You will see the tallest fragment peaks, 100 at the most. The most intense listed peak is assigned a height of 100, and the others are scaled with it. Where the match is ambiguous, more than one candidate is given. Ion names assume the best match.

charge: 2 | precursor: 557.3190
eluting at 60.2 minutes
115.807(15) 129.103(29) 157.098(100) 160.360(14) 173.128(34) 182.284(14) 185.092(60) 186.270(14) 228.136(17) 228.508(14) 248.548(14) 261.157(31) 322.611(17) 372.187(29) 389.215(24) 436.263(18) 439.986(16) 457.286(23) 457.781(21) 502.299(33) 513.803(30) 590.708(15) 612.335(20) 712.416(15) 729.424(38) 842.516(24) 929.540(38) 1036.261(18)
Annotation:
* 129.103 = y1-H2O
* 157.098 = a2
* 185.092 = b2
* 228.136 = int. LN
* 261.157 = y2
* 372.187 = y3-NH3
* 389.215 = y3
* 502.299 = y4
* 513.803 = y9++
* 612.335 = b6
* 729.424 = y6
* 842.516 = y7
* 929.540 = y8
Assignment: SPSLNLLQNK
Confidence in the match: 0.99
Elemental formula: C48H84N14O16
Precursor error: +4.0 ppm
Intensity explained: 64%
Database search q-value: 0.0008
From protein: Receptor-interacting serine/threonine-protein kinase 2 (RIPK2, O43353)
Order not shown by the fragments: N5-L6, N9-K10

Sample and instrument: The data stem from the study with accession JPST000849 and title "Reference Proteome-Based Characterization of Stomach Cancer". Organism: Homo sapiens. Sample details: strain: MKN-74; material: cells; health: stomach cancer; fraction: fraction 7. The proteins were cleaved with trypsin. The instrument was Q Exactive, and the fragmentation method was HCD.